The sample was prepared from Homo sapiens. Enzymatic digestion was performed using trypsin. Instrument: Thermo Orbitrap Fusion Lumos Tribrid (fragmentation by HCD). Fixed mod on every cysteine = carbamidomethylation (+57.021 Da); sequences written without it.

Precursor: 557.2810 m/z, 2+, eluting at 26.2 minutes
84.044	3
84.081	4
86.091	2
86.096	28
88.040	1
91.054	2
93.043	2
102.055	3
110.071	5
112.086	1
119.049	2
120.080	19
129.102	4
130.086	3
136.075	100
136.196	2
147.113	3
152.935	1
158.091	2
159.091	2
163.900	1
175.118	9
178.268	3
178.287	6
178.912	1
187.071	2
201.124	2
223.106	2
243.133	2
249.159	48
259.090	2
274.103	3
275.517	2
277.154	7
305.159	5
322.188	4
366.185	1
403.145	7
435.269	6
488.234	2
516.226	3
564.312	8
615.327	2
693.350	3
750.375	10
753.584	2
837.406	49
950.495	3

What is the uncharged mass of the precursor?
The expression (m/z − 1.00728) × 2 evaluates to 1112.547 Da.

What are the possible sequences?
YLSGEEIFR (confident, 99%)

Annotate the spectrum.
84.044 imm. E-H2O
86.096 imm. L/I
102.055 imm. E
112.086 imm. R-NH3
120.080 imm. F
136.075 imm. Y
158.091 y1-NH3
175.118 y1
187.071 int GE
201.124 int LS
243.133 int EI
249.159 a2
259.090 int EE
274.103 int SGE
277.154 b2
305.159 y2-NH3
322.188 y2
403.145 int SGEE
435.269 y3
564.312 y4
693.350 y5
750.375 y6
837.406 y7
950.495 y8

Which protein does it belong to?
Mannosyl-oligosaccharide 1,2-alpha-mannosidase IA (MAN1A1, P33908), residues 294 to 302.